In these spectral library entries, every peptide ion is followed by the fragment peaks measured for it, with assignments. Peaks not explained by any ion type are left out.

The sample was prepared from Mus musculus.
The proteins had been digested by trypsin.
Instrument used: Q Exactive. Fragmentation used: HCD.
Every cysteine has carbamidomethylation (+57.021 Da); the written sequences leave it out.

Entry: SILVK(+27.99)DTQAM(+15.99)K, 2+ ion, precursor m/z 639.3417
101.071;3 Imm-Q, 129.102;27 y1-H2O
130.086;3 y1-NH3, 147.112;11 y1
173.128;100 a2, 185.164;36 internal-LV-CO
199.179;2 internal-IL-CO, 201.122;88 b2
213.159;16 internal-LV, 227.174;2 internal-IL
256.164;7 internal-VK(+27.99), 272.123;3 internal-K(+27.99)D
294.147;11 y2, 314.205;51 b3
365.183;15 y3, 369.249;3 internal-LVK(+27.99)
385.279;2 a4, 413.269;3 b4
416.179;2 internal-DTQA, 433.206;3 y7^2+
482.739;3 y8^2+, 501.227;3 internal-K(+27.99)DTQ
539.283;4 y9^2+, 594.292;16 y5
645.317;15 y6-CH4SO, 709.314;32 y6
801.405;36 y7-CH4SO, 865.401;60 y7
900.476;25 y8-CH4SO, 964.469;30 y8
1013.553;22 y9-CH4SO, 1077.557;20 y9
How sure: good

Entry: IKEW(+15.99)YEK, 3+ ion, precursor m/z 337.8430
84.044;7 Imm-E-H2O, 84.081;59 Imm-K-NH3
86.096;100 Imm-L/I, 102.055;7 Imm-E
129.102;44 y1-H2O, 130.065;7 y2-NH3^2+
130.086;15 y1-NH3, 136.075;12 Imm-Y
147.112;21 y1, 159.091;4 Imm-W
211.106;2 y3-H2O^2+, 258.143;12 y2-H2O
276.154;6 y2, 371.224;2 b3
439.218;7 y3, 441.202;4 y6-NH3^2+
449.714;3 y6^2+, 641.287;4 y4
770.324;4 y5
How sure: good

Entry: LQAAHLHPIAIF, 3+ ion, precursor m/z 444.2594
110.071;6 Imm-H, 120.081;100 Imm-F
166.086;58 y1, 183.148;14 internal-PI-CO
211.144;8 internal-PI, 214.153;6 a2
224.138;3 b2-H2O, 225.123;6 b2-NH3
242.149;16 b2, 251.150;3 internal-HL
282.180;9 internal-PIA, 313.186;4 b3
386.215;10 b7^2+, 393.223;3 internal-AAHL
419.239;20 internal-HPIA, 434.742;7 b8^2+
491.282;7 b9^2+, 521.284;4 b5
526.801;6 b10^2+, 634.363;7 b6
743.426;7 a7, 771.422;27 b7
How sure: firm

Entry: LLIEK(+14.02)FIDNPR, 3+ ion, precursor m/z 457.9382
120.080;24 Imm-F, 158.092;2 y1-NH3
175.118;42 y1, 199.180;100 a2
215.138;9 internal-IE-CO, 227.174;26 b2
243.133;6 internal-IE, 255.145;14 y2-NH3
272.171;17 y2, 369.187;6 y3-NH3
385.245;3 internal-IEK(+14.02), 386.213;70 y3
419.226;2 internal-EK(+14.02)F, 452.254;38 y7^2+
501.239;22 y4, 507.770;12 y8-H2O^2+
516.774;27 y8^2+, 518.296;6 internal-K(+14.02)FID
532.313;12 internal-IEK(+14.02)F, 573.316;96 y9^2+
614.322;27 y5, 629.858;42 y10^2+
758.471;7 b6, 761.391;69 y6
903.500;17 y7, 1032.534;12 y8
How sure: good

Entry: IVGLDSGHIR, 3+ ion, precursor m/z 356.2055
86.097;100 Imm-L/I, 88.040;2 Imm-D
110.071;5 Imm-H, 129.102;6 internal-VG-CO
143.117;36 internal-GL-CO, 157.096;1 internal-VG
158.092;1 y1-NH3, 171.112;10 internal-GL
175.119;14 y1, 185.164;25 a2
213.159;2 b2, 285.161;2 y5^2+
286.138;2 internal-GLD, 288.201;2 y2
342.673;5 y6^2+, 427.726;3 y8^2+
482.281;6 y4, 569.313;19 y5
666.334;2 y6-H2O, 684.340;25 y6
854.435;7 y8
How sure: firm